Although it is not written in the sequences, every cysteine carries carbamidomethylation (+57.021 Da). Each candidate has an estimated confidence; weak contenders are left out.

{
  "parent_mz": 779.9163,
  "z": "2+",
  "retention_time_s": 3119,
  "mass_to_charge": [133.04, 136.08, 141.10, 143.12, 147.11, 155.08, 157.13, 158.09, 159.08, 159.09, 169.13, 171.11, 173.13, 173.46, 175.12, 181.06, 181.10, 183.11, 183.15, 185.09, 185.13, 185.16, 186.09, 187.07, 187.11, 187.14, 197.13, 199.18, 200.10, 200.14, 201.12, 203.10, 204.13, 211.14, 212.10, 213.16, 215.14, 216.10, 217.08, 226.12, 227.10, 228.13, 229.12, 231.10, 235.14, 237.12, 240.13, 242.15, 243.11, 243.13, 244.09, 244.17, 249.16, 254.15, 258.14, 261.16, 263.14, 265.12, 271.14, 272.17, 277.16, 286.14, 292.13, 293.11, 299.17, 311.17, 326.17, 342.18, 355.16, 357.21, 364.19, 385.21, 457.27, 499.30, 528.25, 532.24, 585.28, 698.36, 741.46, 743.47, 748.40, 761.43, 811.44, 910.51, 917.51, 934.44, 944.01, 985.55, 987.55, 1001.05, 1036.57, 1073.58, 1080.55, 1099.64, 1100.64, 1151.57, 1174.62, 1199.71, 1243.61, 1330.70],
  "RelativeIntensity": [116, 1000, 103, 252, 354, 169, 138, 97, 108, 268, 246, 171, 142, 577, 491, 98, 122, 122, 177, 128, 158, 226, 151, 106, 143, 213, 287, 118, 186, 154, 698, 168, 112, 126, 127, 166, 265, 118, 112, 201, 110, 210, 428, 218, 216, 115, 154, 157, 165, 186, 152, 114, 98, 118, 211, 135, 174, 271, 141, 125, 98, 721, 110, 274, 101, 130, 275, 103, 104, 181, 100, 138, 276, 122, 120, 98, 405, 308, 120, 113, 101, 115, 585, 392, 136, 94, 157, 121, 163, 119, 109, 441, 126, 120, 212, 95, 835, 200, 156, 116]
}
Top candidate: DLGVTYVILGHSER
Reliability: secure
Also possible: none in contention
Explained intensity: 36%; Bond coverage: 10 of 13; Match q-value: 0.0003; Measured neutral mass: 1557.818 Da; Stretches of unproven order: D1-L2, H11-E13
Annotation:
175.12,y1
528.25,y4
585.28,y5
698.36,y6
811.44,y7
910.51,y8
1073.58,y9
1174.62,y10
1330.70,y12
229.12,b2
286.14,b3
385.21,b4
748.40,b7
158.09,y1-17
201.12,a2
258.14,a3
357.21,a4
364.19,internal-VTY
136.08,Imm-Y

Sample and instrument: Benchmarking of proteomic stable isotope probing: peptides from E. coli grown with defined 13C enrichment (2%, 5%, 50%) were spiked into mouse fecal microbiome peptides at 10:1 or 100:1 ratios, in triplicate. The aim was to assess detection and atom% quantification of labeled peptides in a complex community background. Conditions of this sample: organism: mouse gut microbiome with Escherichia coli spike-in; material: feces peptides spiked with E. coli peptides; treatment: 13C-labeled E. coli peptide spike-in; dose: 2 atom% 13C. Peptides were generated by digestion with trypsin. The fragmentation method was HCD, and the measurements were made on Orbitrap Fusion.